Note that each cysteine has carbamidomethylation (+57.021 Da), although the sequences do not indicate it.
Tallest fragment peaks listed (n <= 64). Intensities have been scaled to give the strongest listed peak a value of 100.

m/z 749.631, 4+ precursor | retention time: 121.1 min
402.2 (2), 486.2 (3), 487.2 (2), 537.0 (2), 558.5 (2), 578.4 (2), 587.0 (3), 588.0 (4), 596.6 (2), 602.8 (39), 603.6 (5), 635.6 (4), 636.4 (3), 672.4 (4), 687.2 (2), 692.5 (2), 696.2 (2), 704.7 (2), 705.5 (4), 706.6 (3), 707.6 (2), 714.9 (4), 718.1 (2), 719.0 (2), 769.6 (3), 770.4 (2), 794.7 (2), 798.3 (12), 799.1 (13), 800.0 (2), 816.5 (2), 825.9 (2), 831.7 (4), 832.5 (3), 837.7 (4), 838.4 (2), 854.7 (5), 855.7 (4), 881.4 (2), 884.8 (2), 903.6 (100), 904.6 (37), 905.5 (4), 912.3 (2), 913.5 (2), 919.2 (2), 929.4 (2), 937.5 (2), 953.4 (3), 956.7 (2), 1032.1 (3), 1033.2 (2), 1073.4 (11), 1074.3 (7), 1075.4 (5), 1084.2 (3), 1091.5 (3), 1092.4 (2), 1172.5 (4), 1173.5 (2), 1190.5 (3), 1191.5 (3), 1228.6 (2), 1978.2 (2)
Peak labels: 486.2 = b5 | 578.4 = y5 | 602.8 = y16^3 | 672.4 = b6 | 705.5 = y12^2 | 798.3 = y14^2 | 837.7 = y22^3 | 903.6 = y16^2 | 1032.1 = y19^2 | 1073.4 = b10-H2O | 1074.3 = b10-H2O iso1 | 1091.5 = b10 | 1092.4 = b10 iso1 | 1172.5 = b11-H2O | 1173.5 = b11-H2O iso1 | 1190.5 = b11 | 1191.5 = b11 iso1
Hits:
- SGVLEWCTGTVPIGEFLVNNEDGAHK[+4.0251]R[+6.0201] | 0.90
Mods: a SILAC label on K26 and a heavy SILAC label on R27
Elemental formula: C124[13C]6H197[2H]4N37O42S
From protein: Serine-protein kinase ATM (ATM, Q13315)
Order not fixed by the main ion series: S1-E5, C7-T8, G9-T10, P12-I13, G14-E15, F16-D22, G23-R27

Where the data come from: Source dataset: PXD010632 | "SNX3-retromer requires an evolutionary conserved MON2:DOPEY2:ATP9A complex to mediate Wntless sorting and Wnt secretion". The sample material stems from Homo sapiens. Enzyme used for proteolysis: trypsin. MS/MS on LTQ Orbitrap Velos, fragmentation by CID. Fragments were measured at unit resolution, so match them within 0.5 m/z.